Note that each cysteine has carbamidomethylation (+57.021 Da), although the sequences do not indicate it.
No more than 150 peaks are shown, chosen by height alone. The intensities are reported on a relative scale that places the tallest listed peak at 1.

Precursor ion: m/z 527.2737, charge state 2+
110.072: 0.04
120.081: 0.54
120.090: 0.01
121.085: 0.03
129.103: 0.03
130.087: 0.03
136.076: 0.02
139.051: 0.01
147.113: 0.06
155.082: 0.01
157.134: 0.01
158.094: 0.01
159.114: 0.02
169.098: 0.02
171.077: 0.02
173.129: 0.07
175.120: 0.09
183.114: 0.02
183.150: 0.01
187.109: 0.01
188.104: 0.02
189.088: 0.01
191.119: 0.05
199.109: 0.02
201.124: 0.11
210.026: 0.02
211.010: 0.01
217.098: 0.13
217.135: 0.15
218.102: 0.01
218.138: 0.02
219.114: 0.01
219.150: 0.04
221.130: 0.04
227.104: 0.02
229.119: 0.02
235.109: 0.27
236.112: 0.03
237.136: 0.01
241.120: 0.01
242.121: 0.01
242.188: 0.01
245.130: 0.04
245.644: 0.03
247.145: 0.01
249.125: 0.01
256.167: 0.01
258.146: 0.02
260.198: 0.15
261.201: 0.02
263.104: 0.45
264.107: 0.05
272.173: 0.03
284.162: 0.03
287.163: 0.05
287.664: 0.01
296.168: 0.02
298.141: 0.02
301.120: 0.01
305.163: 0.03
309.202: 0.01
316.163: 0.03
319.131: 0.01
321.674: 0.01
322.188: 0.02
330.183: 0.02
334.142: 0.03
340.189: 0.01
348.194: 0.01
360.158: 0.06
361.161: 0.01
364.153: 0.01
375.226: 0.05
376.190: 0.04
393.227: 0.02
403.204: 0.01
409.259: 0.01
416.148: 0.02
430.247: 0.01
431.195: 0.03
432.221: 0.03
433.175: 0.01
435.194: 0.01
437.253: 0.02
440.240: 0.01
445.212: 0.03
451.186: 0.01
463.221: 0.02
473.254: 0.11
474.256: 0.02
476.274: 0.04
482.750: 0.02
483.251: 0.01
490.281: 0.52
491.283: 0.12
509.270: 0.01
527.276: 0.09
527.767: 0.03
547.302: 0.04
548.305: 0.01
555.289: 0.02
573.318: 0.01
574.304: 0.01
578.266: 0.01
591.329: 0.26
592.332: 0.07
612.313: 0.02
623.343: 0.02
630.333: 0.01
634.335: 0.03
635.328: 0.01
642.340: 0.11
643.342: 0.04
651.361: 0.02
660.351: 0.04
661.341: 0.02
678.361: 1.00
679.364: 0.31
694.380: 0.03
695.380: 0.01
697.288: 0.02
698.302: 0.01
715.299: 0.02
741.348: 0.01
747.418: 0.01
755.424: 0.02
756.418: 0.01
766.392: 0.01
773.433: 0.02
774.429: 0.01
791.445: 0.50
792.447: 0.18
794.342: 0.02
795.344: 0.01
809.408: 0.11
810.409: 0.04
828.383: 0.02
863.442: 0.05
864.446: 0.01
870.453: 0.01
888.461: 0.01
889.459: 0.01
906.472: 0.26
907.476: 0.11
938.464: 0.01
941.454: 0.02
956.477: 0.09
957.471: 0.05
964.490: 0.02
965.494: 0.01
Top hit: FN(+0.98)ISTPAFR
Confidence: 0.99
PTMs: deamidation on N2
Molecular formula: C49H72N12O14
Explained intensity: 69%
Bonds covered: 8 of 8
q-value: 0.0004
Order not shown by the fragments: none
Explained peaks:
175.120  y1
322.188  y2
393.227  y3
490.281  y4
245.644  y4++
591.329  y5
296.168  y5++
678.361  y6
791.445  y7
906.472  y8
263.104  b2
376.190  b3
463.221  b4
158.094  y1-NH3
305.163  y2-NH3
473.254  y4-NH3
573.318  y5-H2O
574.304  y5-NH3
287.163  y5-H2O++
660.351  y6-H2O
661.341  y6-NH3
773.433  y7-H2O
888.461  y8-H2O
445.212  b4-H2O
235.109  a2
348.194  a3
527.276  p++
169.098  internal PA
171.077  internal ST-H2O
173.129  internal IS-CO
183.114  internal IS-H2O
189.088  internal ST
191.119  internal AF-CO
199.109  internal TP
201.124  internal IS
219.114  internal AF
229.119  internal N(+0.98)I
120.081  immonium F
121.085  immonium F isotope
236.112  a2 isotope
264.107  b2 isotope
287.664  y5-H2O++ isotope
474.256  y4-NH3 isotope
491.283  y4 isotope
592.332  y5 isotope
679.364  y6 isotope
792.447  y7 isotope
889.459  y8-H2O isotope
907.476  y8 isotope

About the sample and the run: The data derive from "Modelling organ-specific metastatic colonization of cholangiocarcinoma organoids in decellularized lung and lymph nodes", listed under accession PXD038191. Sample species: Homo sapiens. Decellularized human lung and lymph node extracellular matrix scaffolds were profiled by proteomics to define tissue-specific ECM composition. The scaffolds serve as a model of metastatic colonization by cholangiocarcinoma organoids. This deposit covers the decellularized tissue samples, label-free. Sample details: material: decellularized lung tissue. The peptides come from proteins digested with trypsin. The instrument in this experiment was Orbitrap Fusion Lumos; ions were fragmented by HCD.